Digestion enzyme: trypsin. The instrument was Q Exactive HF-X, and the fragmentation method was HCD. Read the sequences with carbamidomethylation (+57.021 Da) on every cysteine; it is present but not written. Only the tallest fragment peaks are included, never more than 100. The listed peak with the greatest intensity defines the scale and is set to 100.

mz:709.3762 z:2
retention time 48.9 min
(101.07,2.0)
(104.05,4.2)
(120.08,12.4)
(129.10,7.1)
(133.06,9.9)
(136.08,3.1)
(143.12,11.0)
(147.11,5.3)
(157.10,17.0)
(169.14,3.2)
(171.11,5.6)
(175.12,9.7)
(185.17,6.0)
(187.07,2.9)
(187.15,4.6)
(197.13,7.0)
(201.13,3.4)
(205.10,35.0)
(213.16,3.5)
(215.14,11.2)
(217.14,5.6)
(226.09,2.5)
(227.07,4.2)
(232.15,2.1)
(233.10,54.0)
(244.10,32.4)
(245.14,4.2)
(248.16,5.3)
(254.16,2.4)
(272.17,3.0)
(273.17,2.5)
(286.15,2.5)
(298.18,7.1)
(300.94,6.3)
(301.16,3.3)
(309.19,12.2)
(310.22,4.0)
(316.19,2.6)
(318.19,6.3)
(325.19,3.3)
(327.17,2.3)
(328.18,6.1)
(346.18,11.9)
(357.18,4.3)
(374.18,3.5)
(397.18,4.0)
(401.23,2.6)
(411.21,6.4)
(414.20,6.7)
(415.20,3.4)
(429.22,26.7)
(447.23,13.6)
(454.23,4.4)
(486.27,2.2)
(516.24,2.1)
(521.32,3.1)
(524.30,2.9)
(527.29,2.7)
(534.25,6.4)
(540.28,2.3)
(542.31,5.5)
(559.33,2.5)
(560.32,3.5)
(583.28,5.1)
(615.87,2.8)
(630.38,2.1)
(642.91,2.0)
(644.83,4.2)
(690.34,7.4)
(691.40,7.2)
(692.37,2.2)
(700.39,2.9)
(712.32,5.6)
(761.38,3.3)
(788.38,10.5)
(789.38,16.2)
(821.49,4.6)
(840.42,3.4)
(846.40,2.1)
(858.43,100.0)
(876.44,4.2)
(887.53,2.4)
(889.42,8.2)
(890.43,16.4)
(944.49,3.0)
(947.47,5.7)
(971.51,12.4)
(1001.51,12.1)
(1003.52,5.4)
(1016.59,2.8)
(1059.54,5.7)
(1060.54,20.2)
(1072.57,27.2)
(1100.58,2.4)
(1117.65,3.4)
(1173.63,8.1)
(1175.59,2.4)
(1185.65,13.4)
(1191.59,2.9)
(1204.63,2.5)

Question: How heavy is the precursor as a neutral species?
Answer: Computed: 1416.738 Da. Method: (m/z − 1.00728) × 2.

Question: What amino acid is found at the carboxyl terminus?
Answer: Lysine, symbol K.

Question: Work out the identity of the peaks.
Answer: 147.11 (y1 +K), 534.25 (y4 +EEE), 690.34 (y6 +GV), 761.38 (y7 +A), 858.43 (y8 +P), 971.51 (y9 +L), 486.27 (y9++), 1072.57 (y10 +T), 1185.65 (y11 +I), 233.10 (b2 +TM), 346.18 (b3 +I), 447.23 (b4 +T), 560.32 (b5 +L), 129.10 (y1-H2O), 840.42 (y8-H2O), 328.18 (b3-H2O), 429.22 (b4-H2O), 542.31 (b5-H2O), 205.10 (a2), 318.19 (a3), 157.10 (internal GV), 187.15 (internal IT-CO), 197.13 (internal IT-H2O), 215.14 (internal IT), 217.14 (internal MI-CO), 245.14 (internal MI), 325.19 (internal PAGV), 454.23 (internal PAGVE), 583.28 (internal PAGVEE), 104.05 (M immonium)

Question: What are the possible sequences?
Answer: TMITLPAGVEEEK (prob. 0.99)
Another precursor seems to contribute: DQLGITPQSWDR, charge 2, m/z 708.36; its peaks: 175.12 (y1), 244.10 (b2), 357.18 (b3), 527.29 (b5), 788.38 (y6), 889.42 (y7), 1059.54 (y9)